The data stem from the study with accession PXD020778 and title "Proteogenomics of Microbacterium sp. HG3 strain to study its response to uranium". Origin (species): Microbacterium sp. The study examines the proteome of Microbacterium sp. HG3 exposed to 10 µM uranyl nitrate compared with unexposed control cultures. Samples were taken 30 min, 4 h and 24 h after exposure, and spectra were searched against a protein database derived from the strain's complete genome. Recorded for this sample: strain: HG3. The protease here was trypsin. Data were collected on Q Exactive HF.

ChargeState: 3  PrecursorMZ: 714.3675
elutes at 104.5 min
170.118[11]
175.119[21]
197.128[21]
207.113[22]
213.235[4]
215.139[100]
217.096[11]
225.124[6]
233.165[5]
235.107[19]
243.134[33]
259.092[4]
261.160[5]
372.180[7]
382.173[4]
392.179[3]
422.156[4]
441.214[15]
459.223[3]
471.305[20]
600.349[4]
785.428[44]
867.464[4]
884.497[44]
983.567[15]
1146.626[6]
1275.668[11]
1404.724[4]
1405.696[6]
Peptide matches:
- EIFSFLEEYVVGQEPAKR (prob. 99%)
Modifications: none
Elemental formula: C99H149N23O30
Precursor error: -1.6 ppm
Backbone bonds with an ion: 10 of 17
Observed mass: 2140.081 Da
What each peak is:
- y1, 175.119
- y4, 471.305
- y5, 600.349
- y7, 785.428
- y8, 884.497
- y9, 983.567
- y10, 1146.626
- y11, 1275.668
- y12, 1404.724
- b2, 243.134
- y8-NH3, 867.464
- b2-H2O, 225.124
- b4-H2O, 459.223
- a2, 215.139
- internal FS-CO, 207.113
- internal FS-H2O, 217.096
- internal IF-CO, 233.165
- internal FS, 235.107
- internal EE, 259.092
- internal IF, 261.160
- internal LEE, 372.180
- internal EEY, 422.156